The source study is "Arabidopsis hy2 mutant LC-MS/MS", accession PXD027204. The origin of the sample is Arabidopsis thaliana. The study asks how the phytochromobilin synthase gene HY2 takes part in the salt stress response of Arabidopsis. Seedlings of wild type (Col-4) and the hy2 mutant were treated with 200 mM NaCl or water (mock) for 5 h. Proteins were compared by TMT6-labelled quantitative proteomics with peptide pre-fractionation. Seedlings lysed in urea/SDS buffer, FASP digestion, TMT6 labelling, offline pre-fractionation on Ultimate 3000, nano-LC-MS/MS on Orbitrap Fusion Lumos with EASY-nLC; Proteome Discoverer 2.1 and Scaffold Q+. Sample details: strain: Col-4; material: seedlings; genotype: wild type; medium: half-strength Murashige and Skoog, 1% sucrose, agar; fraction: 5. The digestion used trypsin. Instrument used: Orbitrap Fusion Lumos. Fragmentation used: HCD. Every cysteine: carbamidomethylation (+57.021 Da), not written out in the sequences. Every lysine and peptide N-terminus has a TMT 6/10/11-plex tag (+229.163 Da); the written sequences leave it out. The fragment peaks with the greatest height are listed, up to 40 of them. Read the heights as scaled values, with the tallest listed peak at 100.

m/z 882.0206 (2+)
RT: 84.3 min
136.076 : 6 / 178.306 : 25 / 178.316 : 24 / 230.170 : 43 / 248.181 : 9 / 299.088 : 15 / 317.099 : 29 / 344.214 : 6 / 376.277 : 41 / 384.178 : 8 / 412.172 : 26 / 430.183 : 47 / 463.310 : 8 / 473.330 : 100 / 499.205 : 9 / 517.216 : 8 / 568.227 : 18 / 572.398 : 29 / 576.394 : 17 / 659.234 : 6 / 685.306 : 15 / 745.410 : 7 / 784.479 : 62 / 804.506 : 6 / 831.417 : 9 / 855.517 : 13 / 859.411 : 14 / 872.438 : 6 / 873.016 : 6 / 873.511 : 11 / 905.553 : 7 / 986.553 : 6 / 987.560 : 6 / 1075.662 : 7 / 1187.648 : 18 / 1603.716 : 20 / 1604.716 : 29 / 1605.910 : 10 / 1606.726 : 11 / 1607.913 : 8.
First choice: NSGSLGLTLDLSK (very strong, 99%)
Modified residues: only the fixed ones | Formula: C71[13C]8H137N17[15N]2O25 | Error: +1.4 ppm | Share of listed intensity explained: 24% | Bond coverage: 8 of 12 | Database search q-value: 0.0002 | Stretches of unproven order: S2-L5, L9-D10
Peak identities: whole tag at 230.170, b1 at 344.214, y1 at 376.277, y2 at 463.310, y3 at 576.394, b6 at 745.410, y5 at 804.506, precursor-18^2 at 873.016, precursor-17^2 at 873.511, y6 at 905.553, y8 at 1075.662, b10 at 1187.648